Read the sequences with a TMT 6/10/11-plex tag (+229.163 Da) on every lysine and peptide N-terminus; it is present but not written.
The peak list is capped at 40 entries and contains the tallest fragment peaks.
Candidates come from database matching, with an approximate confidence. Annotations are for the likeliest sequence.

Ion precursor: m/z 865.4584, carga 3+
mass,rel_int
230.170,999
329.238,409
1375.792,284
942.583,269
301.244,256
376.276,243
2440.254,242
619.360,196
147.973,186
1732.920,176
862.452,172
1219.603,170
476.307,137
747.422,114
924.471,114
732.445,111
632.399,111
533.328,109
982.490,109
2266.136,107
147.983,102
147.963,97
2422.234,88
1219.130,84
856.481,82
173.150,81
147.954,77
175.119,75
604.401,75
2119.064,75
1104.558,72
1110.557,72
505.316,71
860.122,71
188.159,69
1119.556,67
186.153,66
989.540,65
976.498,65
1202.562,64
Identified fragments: 230.170 -> whole tag | 301.244 -> a1 | 329.238 -> b1 | 376.276 -> y1 | 476.307 -> b2 | 505.316 -> y2 | 533.328 -> b3 | 604.401 -> a4 | 619.360 -> y3 | 632.399 -> b4 | 732.445 -> y4 | 747.422 -> b5 | 862.452 -> b6 | 924.471 -> y13++ | 942.583 -> y6 | 976.498 -> b7 | 1104.558 -> b8 | 1202.562 -> b9-NH3 | 1375.792 -> y9 | 1732.920 -> y12 | 2119.064 -> y16 | 2266.136 -> y17
Matches:
- VFGVDDNQDYNRPIINEK (99%)
Modified residues: only the fixed ones
Elemental formula: C109[13C]8H182N28[15N]2O36
Monoisotopic mass: 2593.3542 Da
Precursor error: -0.3 ppm
Explained intensity: 70%
Backbone bonds with an ion: 14 of 17
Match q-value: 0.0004
Observed mass: 2593.353 Da

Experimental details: The sample under study is from Canis lupus familiaris. Sample details: strain: MDCK-II. Enzyme: trypsin. MS instrument: Orbitrap Fusion Lumos.